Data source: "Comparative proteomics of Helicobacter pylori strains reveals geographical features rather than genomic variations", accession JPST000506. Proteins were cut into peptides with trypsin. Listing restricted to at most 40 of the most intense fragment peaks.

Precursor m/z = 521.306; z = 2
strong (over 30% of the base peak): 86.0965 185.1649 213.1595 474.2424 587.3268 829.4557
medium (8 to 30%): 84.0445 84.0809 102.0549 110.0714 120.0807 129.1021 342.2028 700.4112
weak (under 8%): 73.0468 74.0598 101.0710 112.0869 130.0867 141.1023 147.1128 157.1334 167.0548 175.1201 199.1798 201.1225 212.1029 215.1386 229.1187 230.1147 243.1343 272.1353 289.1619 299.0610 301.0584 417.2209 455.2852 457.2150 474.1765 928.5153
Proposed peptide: IVEIIGQGGR - high, 99%
PTMs: none
Theoretical neutral mass: 1040.5978 Da
Precursor neutral mass: 1040.597 Da
Explained peaks: 175.1201 y1, 289.1619 y3, 417.2209 y4, 474.2424 y5, 587.3268 y6, 700.4112 y7, 829.4557 y8, 928.5153 y9, 213.1595 b2, 342.2028 b3, 455.2852 b4, 272.1353 y3-NH3, 457.2150 y5-NH3, 185.1649 a2, 201.1225 internal VE-CO, 215.1386 internal EI-CO, 229.1187 internal VE, 243.1343 internal EI, 84.0445 E-H2O immonium, 86.0965 L/I immonium, 101.0710 Q immonium, 102.0549 E immonium, 112.0869 R-NH3 immonium